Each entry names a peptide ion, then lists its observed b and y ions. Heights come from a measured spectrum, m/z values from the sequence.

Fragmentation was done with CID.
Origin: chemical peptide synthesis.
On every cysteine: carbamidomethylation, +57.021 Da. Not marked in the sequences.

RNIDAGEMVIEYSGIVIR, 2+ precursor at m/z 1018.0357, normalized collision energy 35
986.472/1000 [b9]
1536.809/830 [y14]
499.262/789 [b4]
756.363/603 [b7]
807.472/331 [y7]
1228.599/289 [b11]
500.355/279 [y4]
887.404/256 [b8]
1279.708/213 [y11]
1478.694/171 [b13]
936.515/158 [y8]
1049.599/148 [y9]
557.377/139 [y5]
1860.952/134 [b17]
1099.556/124 [b10]
525.303/120 [y9^2]
1465.772/120 [y13]
1391.662/111 [b12]
768.362/107 [b14^2]
768.908/107 [y14^2]
939.985/106 [y17^2]
826.422/97 [y15^2]
733.390/73 [y13^2]
1148.667/72 [y10]
1878.963/69 [y17]
384.235/69 [b3]
1648.800/67 [b15]
644.409/64 [y6]
640.358/61 [y11^2]
1764.920/60 [y16]
387.271/60 [y3]
882.964/55 [y16^2]
550.282/52 [b10^2]
627.321/49 [b6]
696.335/47 [b12^2]
614.803/47 [b11^2]
874.438/46 [b16^2]
1651.836/45 [y15]
1408.750/41 [y12]
570.299/30 [b5]
1747.868/27 [b16]
288.203/3 [y2]

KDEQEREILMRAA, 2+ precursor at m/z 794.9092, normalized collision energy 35
673.348/1000 [y11^2]
674.402/251 [y6]
786.374/190 [b6]
730.862/131 [y12^2]
714.867/127 [b11^2]
608.827/88 [y10^2]
750.385/68 [b12^2]
480.276/45 [y8^2]
803.444/33 [y7]
561.318/28 [y5]
448.234/20 [y4]
636.816/17 [b10^2]
630.273/16 [b5]
571.296/13 [b9^2]
317.193/8 [y3]
514.754/7 [b8^2]
544.798/6 [y9^2]
501.230/4 [b4]
244.129/4 [b2]
373.172/3 [b3]
458.212/2 [b7^2]
402.226/2 [y7^2]

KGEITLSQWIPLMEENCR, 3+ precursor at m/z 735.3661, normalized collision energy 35
1048.455/1000 [y8]
707.278/777 [y5]
524.731/753 [y8^2]
578.822/668 [b10^2]
1156.636/352 [b10]
522.280/320 [b9^2]
1043.552/237 [b9]
857.473/228 [b8]
878.453/198 [b15^2]
1015.490/182 [b17^2]
838.318/178 [y6]
838.400/178 [y13^2]
951.402/145 [y7]
749.410/140 [b13^2]
674.313/140 [y10^2]
1038.498/135 [y17^2]
935.474/135 [b16^2]
581.273/134 [y9^2]
627.348/132 [b11^2]
729.414/113 [b7]
642.382/96 [b6]
449.193/94 [y3]
529.298/93 [b5]
428.250/90 [b4]
578.235/88 [y4]
813.932/86 [b14^2]
888.924/84 [y14^2]
945.466/73 [y15^2]
429.240/58 [b8^2]
476.205/43 [y7^2]
419.663/38 [y6^2]
738.342/21 [y11^2]
335.150/21 [y2]
315.166/18 [b3]
365.211/17 [b7^2]
1161.539/17 [y9]
1253.689/14 [b11]
265.153/11 [b5^2]
354.142/11 [y5^2]
225.100/4 [y3^2]
1347.618/4 [y10]
1366.773/4 [b12]

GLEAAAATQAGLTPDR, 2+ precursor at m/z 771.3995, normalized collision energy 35
488.246/1000 [y4]
1054.553/964 [b12]
1155.600/861 [b13]
387.199/689 [y3]
658.352/357 [y6]
729.389/287 [y7]
884.447/256 [b10]
813.410/161 [b9]
958.495/155 [y9]
601.330/134 [y5]
941.469/123 [b11]
685.352/115 [b8]
1029.532/115 [y10]
584.304/109 [b7]
857.448/108 [y8]
1100.569/89 [y11]
686.347/78 [y14^2]
742.889/71 [y15^2]
513.267/57 [b6]
442.230/51 [b5]
1367.680/42 [b15]
586.307/22 [y12^2]
1242.644/22 [y13]
290.146/18 [y2]
1171.607/18 [y12]
479.751/17 [y9^2]
429.227/15 [y8^2]
515.270/12 [y10^2]
300.155/10 [b3]
1252.653/9 [b14]
371.193/7 [b4]

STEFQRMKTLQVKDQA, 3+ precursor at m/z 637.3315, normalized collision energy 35
861.454/1000 [y14^2]
796.932/601 [y13^2]
789.427/498 [b13^2]
560.304/397 [y5]
555.274/377 [b9^2]
725.380/366 [b12^2]
593.257/355 [b5]
902.494/335 [y8]
611.816/327 [b10^2]
688.362/299 [y6]
1008.493/296 [b8]
846.941/282 [b14^2]
801.446/242 [y7]
880.398/240 [b7]
461.235/221 [y4]
504.750/146 [b8^2]
723.398/132 [y12^2]
659.369/131 [y11^2]
581.318/126 [y10^2]
749.358/116 [b6]
675.845/84 [b11^2]
910.970/74 [b15^2]
515.798/63 [y9^2]
465.198/52 [b4]
333.140/51 [y3]
218.114/46 [y2]
231.121/44 [y4^2]
318.130/44 [b3]
375.182/41 [b6^2]
1109.541/39 [b9]
451.751/33 [y8^2]
401.227/30 [y7^2]
189.087/29 [b2]
1030.589/25 [y9]
1161.630/20 [y10]
1222.625/17 [b10]
1350.683/6 [b11]
1449.752/3 [b12]

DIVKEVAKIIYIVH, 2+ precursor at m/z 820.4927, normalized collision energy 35
1484.909/1000 [b13]
1109.693/611 [b10]
755.430/587 [b7]
757.461/542 [y6]
1385.840/502 [b12]
684.393/460 [b6]
885.556/391 [y7]
996.609/390 [b9]
531.293/365 [y4]
956.593/361 [y8]
1184.704/357 [y10]
762.979/323 [y13^2]
742.958/307 [b13^2]
1055.661/306 [y9]
644.377/281 [y5]
706.437/269 [y12^2]
883.525/268 [b8]
585.324/253 [b5]
1272.756/247 [b11]
693.424/184 [b12^2]
255.145/174 [y2]
368.229/164 [y3]
456.282/122 [b4]
555.350/101 [b10^2]
328.187/83 [b3]
1312.799/82 [y11]
636.882/80 [b11^2]
592.856/75 [y10^2]
528.334/70 [y9^2]
442.266/37 [b8^2]
378.219/31 [b7^2]
1411.867/23 [y12]
443.281/12 [y7^2]

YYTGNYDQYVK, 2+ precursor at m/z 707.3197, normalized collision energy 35
1087.505/1000 [y9]
986.458/349 [y8]
327.134/215 [b2]
652.330/196 [y5]
544.256/187 [y9^2]
815.393/158 [y6]
428.182/140 [b3]
929.436/99 [y7]
537.303/90 [y4]
1267.527/89 [b10]
1250.569/76 [y10]
625.788/74 [y10^2]
409.245/63 [y3]
877.336/47 [b7]
762.309/34 [b6]
1168.458/32 [b9]
599.246/32 [b5]
1005.395/27 [b8]
246.181/20 [y2]
485.203/13 [b4]
465.222/6 [y7^2]
408.200/5 [y6^2]

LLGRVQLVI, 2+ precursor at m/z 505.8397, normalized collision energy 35
440.292/1000 [b8^2]
440.298/1000 [b4]
780.509/148 [b7]
390.758/116 [b7^2]
879.577/105 [b8]
784.504/84 [y7]
667.425/79 [b6]
231.170/44 [y2]
449.298/24 [y8^2]
227.175/21 [b2]
727.482/19 [y6]
539.366/19 [b5]
344.254/16 [y3]
284.197/13 [b3]
472.313/11 [y4]
334.216/11 [b6^2]
897.588/5 [y8]
571.381/3 [y5]
270.187/1 [b5^2]
364.245/1 [y6^2]

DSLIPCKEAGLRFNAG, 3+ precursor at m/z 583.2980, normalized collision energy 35
660.330/1000 [y12^2]
801.409/331 [b14^2]
429.234/281 [b4]
716.872/252 [y13^2]
316.150/191 [b3]
773.414/125 [y14^2]
836.927/114 [b15^2]
564.289/94 [y5]
734.394/90 [y7]
507.750/87 [b9^2]
670.853/67 [b12^2]
536.261/66 [b10^2]
744.387/49 [b13^2]
592.803/41 [b11^2]
526.287/33 [b5]
472.231/33 [b8^2]
677.373/31 [y6]
531.788/29 [y10^2]
408.188/23 [y4]
805.432/16 [y8]
943.455/15 [b8]
403.219/13 [y8^2]
367.701/12 [y7^2]
686.318/11 [b6]
203.066/10 [b2]
1014.492/9 [b9]
467.741/8 [y9^2]
339.190/7 [y6^2]
611.803/7 [y11^2]
261.119/6 [y3]
934.474/6 [y9]
1071.514/4 [b10]
814.413/4 [b7]
1062.569/1 [y10]

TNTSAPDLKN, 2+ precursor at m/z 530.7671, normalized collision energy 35
586.320/1000 [y5]
845.436/714 [y8]
744.389/482 [y7]
216.098/436 [b2]
475.215/372 [b5]
374.240/316 [y3]
657.357/276 [y6]
317.146/191 [b3]
261.156/159 [y2]
928.473/149 [b9]
800.378/145 [b8]
464.740/107 [b9^2]
687.294/100 [b7]
404.178/69 [b4]
480.243/55 [y9^2]
423.222/37 [y8^2]
489.267/36 [y4]
572.267/31 [b6]
329.182/12 [y6^2]
959.479/6 [y9]
293.663/4 [y5^2]
372.698/3 [y7^2]

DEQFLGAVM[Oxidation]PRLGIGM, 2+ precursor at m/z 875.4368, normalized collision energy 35
743.423/1000 [y7]
890.459/613 [y8]
1117.586/541 [y11]
1007.450/533 [b9]
989.527/359 [y9]
860.415/276 [b8]
772.401/228 [b14^2]
761.346/153 [b7]
633.288/140 [b5]
1060.564/126 [y10]
1230.670/109 [y12]
800.911/89 [b15^2]
520.204/87 [b4]
753.402/57 [y14^2]
690.309/53 [b6]
373.135/47 [b3]
1377.738/43 [y13]
1373.688/27 [b12]
715.858/22 [b13^2]
646.370/22 [y6]
1260.604/21 [b11]
817.923/21 [y15^2]
689.373/16 [y13^2]
687.348/13 [b12^2]
1430.710/11 [b13]
490.269/10 [y5]
1104.503/6 [b10]
377.185/6 [y4]
559.296/5 [y11^2]
320.164/4 [y3]
495.267/3 [y9^2]
245.077/2 [b2]
1543.794/2 [b14]
1505.797/2 [y14]
1600.815/1 [b15]